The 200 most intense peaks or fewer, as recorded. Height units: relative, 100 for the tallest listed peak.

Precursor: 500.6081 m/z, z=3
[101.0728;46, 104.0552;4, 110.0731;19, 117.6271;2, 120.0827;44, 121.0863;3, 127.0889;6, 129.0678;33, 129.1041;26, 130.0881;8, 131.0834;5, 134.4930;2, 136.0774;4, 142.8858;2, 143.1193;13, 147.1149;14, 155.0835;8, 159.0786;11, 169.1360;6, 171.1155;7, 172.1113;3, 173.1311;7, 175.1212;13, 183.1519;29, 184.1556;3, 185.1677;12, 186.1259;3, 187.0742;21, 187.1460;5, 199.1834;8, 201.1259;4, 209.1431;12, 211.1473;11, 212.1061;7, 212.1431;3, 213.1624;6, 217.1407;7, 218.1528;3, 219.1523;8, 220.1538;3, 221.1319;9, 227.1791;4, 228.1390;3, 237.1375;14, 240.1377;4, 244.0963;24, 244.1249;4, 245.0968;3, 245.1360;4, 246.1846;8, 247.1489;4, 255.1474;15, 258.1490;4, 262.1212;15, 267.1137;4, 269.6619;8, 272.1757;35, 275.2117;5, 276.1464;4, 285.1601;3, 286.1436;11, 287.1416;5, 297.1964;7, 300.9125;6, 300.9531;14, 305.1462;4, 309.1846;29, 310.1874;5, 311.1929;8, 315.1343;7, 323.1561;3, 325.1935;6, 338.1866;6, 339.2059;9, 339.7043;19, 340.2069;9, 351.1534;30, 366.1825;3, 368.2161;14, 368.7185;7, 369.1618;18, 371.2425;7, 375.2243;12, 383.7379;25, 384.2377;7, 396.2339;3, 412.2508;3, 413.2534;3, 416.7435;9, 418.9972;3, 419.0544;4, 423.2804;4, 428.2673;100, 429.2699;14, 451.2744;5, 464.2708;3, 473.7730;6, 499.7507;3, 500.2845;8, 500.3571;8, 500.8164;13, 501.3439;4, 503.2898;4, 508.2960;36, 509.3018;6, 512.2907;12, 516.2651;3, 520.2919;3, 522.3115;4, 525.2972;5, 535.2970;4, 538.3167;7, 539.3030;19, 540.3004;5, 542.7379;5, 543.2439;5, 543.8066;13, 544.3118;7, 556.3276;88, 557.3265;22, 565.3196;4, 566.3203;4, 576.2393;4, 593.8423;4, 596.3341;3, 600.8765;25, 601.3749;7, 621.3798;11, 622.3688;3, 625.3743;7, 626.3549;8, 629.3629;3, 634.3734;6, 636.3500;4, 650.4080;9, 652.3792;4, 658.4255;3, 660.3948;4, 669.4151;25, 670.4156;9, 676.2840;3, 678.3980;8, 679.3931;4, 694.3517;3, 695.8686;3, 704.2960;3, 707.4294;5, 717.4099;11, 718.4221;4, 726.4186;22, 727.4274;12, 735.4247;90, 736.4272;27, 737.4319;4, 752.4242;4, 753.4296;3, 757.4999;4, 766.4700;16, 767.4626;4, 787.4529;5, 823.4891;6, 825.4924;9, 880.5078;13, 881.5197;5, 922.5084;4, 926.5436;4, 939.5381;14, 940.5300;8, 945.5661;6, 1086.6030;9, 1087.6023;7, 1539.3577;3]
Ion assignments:
- y1 +K, 147.1149
- y2 +V, 246.1846
- y3 +E, 375.2243
- y4 +H, 512.2907
- y5 +I, 625.3743
- y6 +T, 726.4186
- y7 +V, 825.4924
- y7++, 413.2534
- y8 +N, 939.5381
- y9 +F, 1086.6030
- y9++, 543.8066
- b2 +GA, 129.0678
- b3 +D, 244.0963
- b4 +A, 315.1343
- y1-H2O, 129.1041
- y1-NH3, 130.0881
- y8-NH3, 922.5084
- y9-NH3++, 535.2970
- a2, 101.0728
- internal DAV, 286.1436
- internal HEV, 366.1825
- imm H, 110.0731
- imm F, 120.0827
- imm F 13C, 121.0863
- b3 13C, 245.0968
- y9++ 13C, 544.3118
- y6 13C, 727.4274
- y9 13C, 1087.6023
Top hit: GADAVFNVTIHEVK (0.99)
PTMs: none
Molecular formula: C67H106N18O21
Theoretical neutral mass: 1498.7780 Da
Error: +16.3 ppm
Matched intensity: 22%
Backbone bonds with an ion: 12 of 13
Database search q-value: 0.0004
Protein: Trigger factor (tig, A0AAW9JRS1)
Protein positions: 229-242
Species: Carnobacterium maltaromaticum
Residues whose order the peaks leave open: G1-A2
Likely interfering peptide: HVTIGLGGPLQGVPR (3+, m/z 500.97): y1 175.1212, b2 237.1375, y2 272.1757, b3 338.1866, y3 371.2425, y4 428.2673, b4 451.2744, b5 508.2960, y5 556.3276, b6 621.3798, y6 669.4151, b7 678.3980, b8 735.4247, y7 766.4700, y8 823.4891, y9 880.5078, b10 945.5661

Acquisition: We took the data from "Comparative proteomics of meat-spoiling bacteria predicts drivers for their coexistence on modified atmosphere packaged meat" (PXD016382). Conditions of this sample: material: bacterial cells; medium: meat simulation medium; time: exponential growth phase. The proteins had been digested by trypsin. Mass spectrometer: Q Exactive HF-X. Fragmentation method: HCD.